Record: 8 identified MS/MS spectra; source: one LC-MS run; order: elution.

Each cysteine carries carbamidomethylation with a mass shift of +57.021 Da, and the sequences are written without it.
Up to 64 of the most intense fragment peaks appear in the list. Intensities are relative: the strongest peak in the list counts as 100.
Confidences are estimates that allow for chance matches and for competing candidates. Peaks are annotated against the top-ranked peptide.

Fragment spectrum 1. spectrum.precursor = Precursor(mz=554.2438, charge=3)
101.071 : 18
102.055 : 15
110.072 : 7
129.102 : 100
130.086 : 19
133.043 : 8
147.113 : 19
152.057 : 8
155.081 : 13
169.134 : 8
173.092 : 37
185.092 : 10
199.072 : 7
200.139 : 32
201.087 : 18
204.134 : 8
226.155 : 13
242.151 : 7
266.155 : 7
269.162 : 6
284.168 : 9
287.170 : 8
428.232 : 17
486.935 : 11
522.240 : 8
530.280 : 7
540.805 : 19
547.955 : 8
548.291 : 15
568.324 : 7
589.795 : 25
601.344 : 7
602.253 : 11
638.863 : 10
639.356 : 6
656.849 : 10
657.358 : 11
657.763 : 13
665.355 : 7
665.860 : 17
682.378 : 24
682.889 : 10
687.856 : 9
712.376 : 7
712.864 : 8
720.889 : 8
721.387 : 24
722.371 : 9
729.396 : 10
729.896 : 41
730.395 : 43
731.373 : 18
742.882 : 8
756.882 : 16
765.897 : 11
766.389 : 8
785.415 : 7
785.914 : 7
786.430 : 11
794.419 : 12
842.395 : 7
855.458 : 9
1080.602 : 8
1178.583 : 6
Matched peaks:
  101.071 immonium Q
  102.055 a1
  110.072 immonium H
  129.102 y1-H2O
  130.086 y1-NH3
  133.043 immonium C(cam)
  147.113 y1
  199.072 b2-H2O
  284.168 y2
  522.240 y9++
  568.324 y5
  602.253 y10++
  657.763 y11-NH3++
  842.395 y7
Potential peptides:
- ESLQCSNCNANVHK, strong

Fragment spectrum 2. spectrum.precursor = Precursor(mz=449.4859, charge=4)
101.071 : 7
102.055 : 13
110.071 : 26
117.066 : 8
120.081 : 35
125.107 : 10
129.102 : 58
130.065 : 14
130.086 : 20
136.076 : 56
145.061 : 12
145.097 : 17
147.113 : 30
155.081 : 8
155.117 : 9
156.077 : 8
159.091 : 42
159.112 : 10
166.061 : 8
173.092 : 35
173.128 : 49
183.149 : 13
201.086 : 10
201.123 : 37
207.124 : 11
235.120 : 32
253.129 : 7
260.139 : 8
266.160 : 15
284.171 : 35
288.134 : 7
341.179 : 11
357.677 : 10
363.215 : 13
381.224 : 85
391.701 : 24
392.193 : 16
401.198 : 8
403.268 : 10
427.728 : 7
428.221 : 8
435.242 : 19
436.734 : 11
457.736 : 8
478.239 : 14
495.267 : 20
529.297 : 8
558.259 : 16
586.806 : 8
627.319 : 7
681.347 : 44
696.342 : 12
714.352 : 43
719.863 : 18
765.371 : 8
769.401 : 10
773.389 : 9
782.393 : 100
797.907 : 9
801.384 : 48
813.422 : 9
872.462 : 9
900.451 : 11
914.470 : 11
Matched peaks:
  102.055 immonium E
  110.071 immonium H
  117.066 internal SG-CO
  129.102 y1-H2O
  130.086 y1-NH3
  145.061 internal SG
  147.113 y1
  159.091 immonium W
  173.128 a2
  201.123 b2
  207.124 internal PH-CO
  235.120 internal PH
  260.139 internal TW-CO
  266.160 y2-H2O
  284.171 y2
  288.134 internal TW
  341.179 y5++
  363.215 y3-H2O
  381.224 y3
  391.701 y6++
  457.736 b9++
  478.239 y4-NH3
  495.267 y4
  681.347 y5
  719.863 y12++
  765.371 y6-NH3
  769.401 y13++
  782.393 y6
  797.907 y14++
  914.470 b9
Potential peptides:
- LSGVERANSVTWNPHK, very strong

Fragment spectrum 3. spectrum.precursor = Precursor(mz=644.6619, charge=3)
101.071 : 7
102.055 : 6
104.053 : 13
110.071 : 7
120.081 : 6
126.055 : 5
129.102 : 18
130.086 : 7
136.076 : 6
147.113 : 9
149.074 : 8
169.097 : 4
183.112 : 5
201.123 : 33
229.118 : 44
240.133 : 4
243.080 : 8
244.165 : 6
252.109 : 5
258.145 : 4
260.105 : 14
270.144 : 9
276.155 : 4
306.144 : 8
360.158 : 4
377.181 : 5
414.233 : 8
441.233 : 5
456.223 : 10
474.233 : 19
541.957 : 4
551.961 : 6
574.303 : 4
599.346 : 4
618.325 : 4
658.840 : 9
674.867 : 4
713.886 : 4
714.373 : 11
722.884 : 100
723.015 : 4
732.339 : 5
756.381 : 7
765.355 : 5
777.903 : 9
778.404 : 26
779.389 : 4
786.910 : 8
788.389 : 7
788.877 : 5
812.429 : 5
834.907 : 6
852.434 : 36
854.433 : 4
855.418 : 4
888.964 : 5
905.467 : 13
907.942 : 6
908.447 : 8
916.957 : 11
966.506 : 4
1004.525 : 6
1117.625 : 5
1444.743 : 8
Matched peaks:
  101.071 immonium Q
  102.055 immonium E
  104.053 immonium M
  129.102 y1-H2O
  130.086 y1-NH3
  147.113 y1
  201.123 a2
  229.118 b2
  258.145 y2-H2O
  260.105 internal MQ
  276.155 y2
  360.158 b3
  441.233 internal PTEL
  713.886 y12-H2O++
  714.373 y12-NH3++
  722.884 y12++
  777.903 y13-H2O++
  778.404 y13-NH3++
  786.910 y13++
  852.434 y14++
  905.467 y7
  907.942 y15-H2O++
  908.447 y15-NH3++
  916.957 y15++
  1117.625 y9
Potential peptides:
- VEMQPTELVSKEREEK, very strong

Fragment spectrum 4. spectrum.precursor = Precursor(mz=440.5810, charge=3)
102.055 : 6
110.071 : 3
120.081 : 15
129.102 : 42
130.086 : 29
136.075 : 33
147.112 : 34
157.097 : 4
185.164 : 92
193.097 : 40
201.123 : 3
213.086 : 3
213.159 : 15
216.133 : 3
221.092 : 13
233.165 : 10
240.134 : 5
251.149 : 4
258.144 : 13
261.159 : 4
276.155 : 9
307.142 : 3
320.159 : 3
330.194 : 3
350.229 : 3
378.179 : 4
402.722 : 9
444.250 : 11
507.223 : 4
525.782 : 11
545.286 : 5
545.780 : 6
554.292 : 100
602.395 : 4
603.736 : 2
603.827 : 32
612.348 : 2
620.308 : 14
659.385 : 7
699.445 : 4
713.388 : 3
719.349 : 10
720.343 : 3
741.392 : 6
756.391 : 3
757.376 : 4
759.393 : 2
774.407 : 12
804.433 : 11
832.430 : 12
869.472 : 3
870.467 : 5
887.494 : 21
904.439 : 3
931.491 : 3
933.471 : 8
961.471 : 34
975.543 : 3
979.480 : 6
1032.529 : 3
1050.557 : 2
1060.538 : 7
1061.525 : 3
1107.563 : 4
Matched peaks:
  102.055 immonium E
  129.102 y1-H2O
  130.086 y1-NH3
  136.075 immonium Y
  147.112 y1
  157.097 internal VG
  185.164 a2
  193.097 internal GY-CO
  213.159 b2
  221.092 internal GY
  258.144 y2-H2O
  276.155 y2
  320.159 internal VGY
  330.194 y5++
  444.250 y7++
  525.782 y8++
  545.286 y9-H2O++
  545.780 y9-NH3++
  554.292 y9++
  603.827 y10++
  659.385 y5
  756.391 y6-H2O
  757.376 y6-NH3
  774.407 y6
  870.467 y7-NH3
  887.494 y7
  931.491 b8
  1050.557 y8
Potential peptides:
- LVGYLDRNLEK, very strong

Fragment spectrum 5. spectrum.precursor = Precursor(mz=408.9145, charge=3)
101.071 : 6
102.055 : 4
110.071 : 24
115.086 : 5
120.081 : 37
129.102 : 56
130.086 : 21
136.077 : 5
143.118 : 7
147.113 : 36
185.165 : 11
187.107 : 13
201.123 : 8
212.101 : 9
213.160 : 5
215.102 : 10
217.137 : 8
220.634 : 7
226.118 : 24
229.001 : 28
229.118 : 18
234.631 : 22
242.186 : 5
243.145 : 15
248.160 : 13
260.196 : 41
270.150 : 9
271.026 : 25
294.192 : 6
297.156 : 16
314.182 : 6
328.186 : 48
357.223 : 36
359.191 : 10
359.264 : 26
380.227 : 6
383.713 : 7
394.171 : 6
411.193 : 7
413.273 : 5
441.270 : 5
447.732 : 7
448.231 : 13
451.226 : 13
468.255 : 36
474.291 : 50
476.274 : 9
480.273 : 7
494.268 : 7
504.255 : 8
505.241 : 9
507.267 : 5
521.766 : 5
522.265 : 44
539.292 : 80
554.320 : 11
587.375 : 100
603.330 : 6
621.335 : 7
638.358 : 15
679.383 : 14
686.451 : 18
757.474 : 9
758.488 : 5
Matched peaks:
  101.071 immonium Q
  129.102 y1-H2O
  130.086 y1-NH3
  147.113 y1
  185.165 internal VL-CO
  187.107 internal DV-CO
  201.123 internal LD-CO
  212.101 internal NP
  213.160 internal VL
  215.102 internal DV
  226.118 b2-NH3
  229.118 internal LD
  234.631 b4++
  242.186 y2-H2O
  243.145 b2
  260.196 y2
  270.150 b5++
  294.192 y5++
  297.156 internal PQA
  328.186 internal VLD
  359.264 y3
  441.270 internal LDVL
  451.226 b4-NH3
  468.255 b4
  474.291 y4
  522.265 b5-NH3
  539.292 b5
  587.375 y5
  621.335 b6-NH3
  638.358 b6
  757.474 y7
Potential peptides:
- KNPQAVLDVLK, very strong

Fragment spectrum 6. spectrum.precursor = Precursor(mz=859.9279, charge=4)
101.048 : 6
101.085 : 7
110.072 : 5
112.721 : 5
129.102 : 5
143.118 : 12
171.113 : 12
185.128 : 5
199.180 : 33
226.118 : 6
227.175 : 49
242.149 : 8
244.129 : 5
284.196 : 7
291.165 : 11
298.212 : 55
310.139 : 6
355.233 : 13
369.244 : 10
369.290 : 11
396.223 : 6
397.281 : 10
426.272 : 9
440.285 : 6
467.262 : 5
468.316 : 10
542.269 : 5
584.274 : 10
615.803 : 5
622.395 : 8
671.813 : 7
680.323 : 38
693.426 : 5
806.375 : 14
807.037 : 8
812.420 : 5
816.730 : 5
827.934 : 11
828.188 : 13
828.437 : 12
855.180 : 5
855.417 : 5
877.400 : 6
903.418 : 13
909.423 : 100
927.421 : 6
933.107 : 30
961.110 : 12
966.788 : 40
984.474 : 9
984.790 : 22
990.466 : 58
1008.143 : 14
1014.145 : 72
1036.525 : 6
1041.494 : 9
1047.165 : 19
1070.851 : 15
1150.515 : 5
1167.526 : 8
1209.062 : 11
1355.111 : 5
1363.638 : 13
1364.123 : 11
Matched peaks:
  110.072 immonium H
  129.102 y1-H2O
  143.118 internal AV-CO
  171.113 internal AV
  185.128 internal LA
  199.180 a2
  226.118 internal AAT-H2O
  227.175 b2
  242.149 internal AVA
  244.129 internal AAT
  284.196 internal LAV
  291.165 y3
  298.212 b3
  310.139 internal PPD
  355.233 internal LAVA
  397.281 b4
  468.316 b5
  542.269 y5
  615.803 y11++
  622.395 b7-H2O
  671.813 y12-NH3++
  680.323 y12++
  693.426 b8-H2O
  806.375 y21+++
  855.417 p-H2O++++
  909.423 y24+++
  933.107 y25+++
  966.788 y26+++
  990.466 y27+++
  1014.145 y28+++
  1047.165 y29+++
  1070.851 y30+++
  1209.062 y21++
  1355.111 y24-NH3++
  1363.638 y24++
Potential peptides:
- LLAVAATAPPDAPNREEVFDERAANFENHSGK, strong

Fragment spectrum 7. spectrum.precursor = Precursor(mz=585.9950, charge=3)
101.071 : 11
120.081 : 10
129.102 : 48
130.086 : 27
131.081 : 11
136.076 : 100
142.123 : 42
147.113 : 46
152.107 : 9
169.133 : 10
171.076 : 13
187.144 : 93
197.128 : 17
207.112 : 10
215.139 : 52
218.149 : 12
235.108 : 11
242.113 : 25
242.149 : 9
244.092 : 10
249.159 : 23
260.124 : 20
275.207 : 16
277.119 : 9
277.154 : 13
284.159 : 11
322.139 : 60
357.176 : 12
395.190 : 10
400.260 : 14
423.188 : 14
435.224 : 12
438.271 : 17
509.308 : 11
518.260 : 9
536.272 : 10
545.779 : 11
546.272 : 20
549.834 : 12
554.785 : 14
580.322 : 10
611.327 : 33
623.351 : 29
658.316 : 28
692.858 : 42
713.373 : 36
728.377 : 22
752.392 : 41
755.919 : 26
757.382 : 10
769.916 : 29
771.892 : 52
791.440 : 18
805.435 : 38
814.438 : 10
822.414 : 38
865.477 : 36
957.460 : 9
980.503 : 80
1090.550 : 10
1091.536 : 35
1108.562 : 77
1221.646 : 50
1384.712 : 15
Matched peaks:
  101.071 immonium Q
  129.102 y1-H2O
  130.086 y1-NH3
  147.113 y1
  218.149 y2
  400.260 y7++
  549.834 y10++
  580.322 p-NH3+++
  658.316 b6
  713.373 b13++
  757.382 b7
  769.916 b14++
  805.435 b15++
  957.460 b9
Potential peptides:
- RGLESDVAELRAQLAK, strong
Apparently also in the isolation window: ITSAYLQDIENAYKK (3+), giving b2 215.139, y2 275.207, y3 438.271, y4 509.308, b5 536.272, y5 623.351, y6 752.392, y7 865.477, y8 980.503, y9 1108.562, y10 1221.646, y11 1384.712

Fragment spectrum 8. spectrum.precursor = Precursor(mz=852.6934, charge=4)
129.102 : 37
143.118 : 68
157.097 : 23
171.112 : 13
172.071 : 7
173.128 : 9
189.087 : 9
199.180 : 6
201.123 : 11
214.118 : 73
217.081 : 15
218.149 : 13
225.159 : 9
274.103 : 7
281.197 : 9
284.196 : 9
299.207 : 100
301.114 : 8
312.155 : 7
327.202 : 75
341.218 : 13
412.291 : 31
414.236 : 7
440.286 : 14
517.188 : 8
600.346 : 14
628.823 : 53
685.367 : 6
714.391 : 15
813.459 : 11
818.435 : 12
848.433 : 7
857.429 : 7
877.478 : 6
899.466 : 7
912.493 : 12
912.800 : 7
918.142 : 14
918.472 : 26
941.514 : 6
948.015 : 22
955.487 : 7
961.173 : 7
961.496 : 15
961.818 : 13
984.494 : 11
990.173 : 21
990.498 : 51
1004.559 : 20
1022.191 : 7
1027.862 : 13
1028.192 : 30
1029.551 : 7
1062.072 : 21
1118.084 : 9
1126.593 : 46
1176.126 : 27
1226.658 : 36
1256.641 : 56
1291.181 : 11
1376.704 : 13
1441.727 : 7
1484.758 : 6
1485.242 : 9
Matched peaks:
  129.102 a2
  143.118 internal GI-CO
  157.097 b2
  171.112 internal GI
  172.071 internal GN
  189.087 internal SE-CO
  201.123 y2-NH3
  214.118 b3
  217.081 internal SE
  218.149 y2
  274.103 internal SEG
  284.196 internal GII
  299.207 a4
  301.114 internal EGN
  327.202 b4
  341.218 internal LNI
  412.291 a5
  440.286 b5
  600.346 y5
  628.823 y11++
  685.367 y12++
  714.391 y6
  813.459 y7
  848.433 p-NH3++++
  912.493 y16++
  918.142 y25+++
  918.472 y25+++ M+1
  941.514 y8
  948.015 y17++
  990.173 y27+++
  1004.559 y18++
  1027.862 y28+++
  1028.192 y28+++ M+1
  1062.072 y19++
  1118.084 y20-NH3++
  1126.593 y20++
  1176.126 y21++
  1226.658 y22++
  1256.641 y11
  1291.181 y23++
  1376.704 y25++
Potential peptides:
- GVGIISEGNETVEDIAARLNIPMSQVNPREAK, very strong

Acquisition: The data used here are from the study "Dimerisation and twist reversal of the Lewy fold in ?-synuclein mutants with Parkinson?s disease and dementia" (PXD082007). organism=Homo sapiens. The sample: material: brain; extract: sarkosyl-insoluble fraction; method: label-free LC-MS/MS, Q Exactive Plus. Proteolysis was carried out with trypsin. For these spectra the fragmentation method was HCD.